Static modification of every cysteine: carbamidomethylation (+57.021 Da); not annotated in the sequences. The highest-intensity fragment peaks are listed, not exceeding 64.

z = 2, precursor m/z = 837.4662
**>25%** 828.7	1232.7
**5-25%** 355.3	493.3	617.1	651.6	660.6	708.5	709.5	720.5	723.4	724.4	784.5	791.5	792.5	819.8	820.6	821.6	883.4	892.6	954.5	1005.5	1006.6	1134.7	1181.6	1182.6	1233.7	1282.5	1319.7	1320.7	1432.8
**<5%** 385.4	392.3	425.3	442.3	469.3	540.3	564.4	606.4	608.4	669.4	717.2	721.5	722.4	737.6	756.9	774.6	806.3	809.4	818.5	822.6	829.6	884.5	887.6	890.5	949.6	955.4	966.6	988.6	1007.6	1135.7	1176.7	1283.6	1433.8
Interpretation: QLLSPENALGSYLIR
How sure: 99%
Also possible: -
Monoisotopic mass: 1672.9148 Da
Precursor mass error: +1.8 ppm
Precursor neutral mass: 1672.918 Da
Stretches of unproven order: Q1-L2, P5-N7, G10-S11, Y12-R15
Matched peaks: 828.7 parent-H2O^2+; 1232.7 y11; 617.1 y11^2+; 708.5 y6; 1233.7 y11 13C; 1319.7 y12; 821.6 y7; 660.6 y12^2+; 1320.7 y12 13C; 1006.6 y9 or b10-NH3; 1005.5 b10-H2O; 709.5 y6 13C; 892.6 y8; 1432.8 y13; 355.3 b3; 1433.8 y13 13C; 822.6 y7 13C; 564.4 y4; 988.6 y9-H2O; 949.6 b9-NH3; 442.3 b4; 425.3 b4-NH3; 966.6 b9

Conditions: Taxonomy: Magallana gigas. Recorded for this sample: material: gill mitochondria; extract: phosphoprotein-enriched mitochondrial proteins. The sample was digested using trypsin. Fragment tolerance: 0.5 m/z.